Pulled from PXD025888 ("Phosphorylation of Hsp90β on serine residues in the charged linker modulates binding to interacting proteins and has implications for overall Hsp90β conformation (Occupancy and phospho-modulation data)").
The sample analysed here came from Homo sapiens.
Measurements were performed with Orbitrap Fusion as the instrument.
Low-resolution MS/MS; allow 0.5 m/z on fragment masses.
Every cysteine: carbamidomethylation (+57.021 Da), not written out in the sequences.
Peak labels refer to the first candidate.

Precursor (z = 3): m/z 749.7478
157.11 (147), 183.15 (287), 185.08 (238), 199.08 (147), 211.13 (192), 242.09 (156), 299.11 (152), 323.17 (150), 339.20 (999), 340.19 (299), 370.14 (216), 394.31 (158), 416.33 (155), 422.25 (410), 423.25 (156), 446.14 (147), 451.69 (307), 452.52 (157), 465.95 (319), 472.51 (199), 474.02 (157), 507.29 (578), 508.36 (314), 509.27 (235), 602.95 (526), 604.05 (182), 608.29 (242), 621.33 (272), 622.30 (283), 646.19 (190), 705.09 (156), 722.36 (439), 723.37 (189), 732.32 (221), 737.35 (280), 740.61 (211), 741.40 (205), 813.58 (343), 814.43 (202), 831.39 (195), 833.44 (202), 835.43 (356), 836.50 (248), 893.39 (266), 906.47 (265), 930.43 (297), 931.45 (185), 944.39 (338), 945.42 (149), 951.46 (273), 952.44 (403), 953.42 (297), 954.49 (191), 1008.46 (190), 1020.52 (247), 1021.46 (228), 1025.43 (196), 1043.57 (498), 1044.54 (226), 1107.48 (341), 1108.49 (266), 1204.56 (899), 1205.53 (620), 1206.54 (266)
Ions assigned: a2 (183.15), b2 (211.13), y2 (242.09), y3 (339.20), y5 (507.29), y12 2+ (602.95), y6 (621.33), b6 (622.30), y20 3+ (646.19), y7 (722.36), y7 isotope (723.37), y17 2+ (813.58), y8 (835.43), y8 isotope (836.50), y9 (906.47), b10 (944.39), b10 isotope (945.42), y10 (1020.52), b11 (1043.57), b11 isotope (1044.54), y11 (1107.48), y11 isotope (1108.49), y12 (1204.56), y12 isotope (1205.53)
Leading candidate: LPTSSK(+8.01)PPGAVPSNALTNPAPSK(+8.01) [very high, 99%]
PTMs: a heavy SILAC label on K6 and a heavy SILAC label on K23
Chemical formula: C86[13C]12H163N23[15N]4O32
Theoretical neutral mass: 2246.2241 Da
Explained intensity: 50%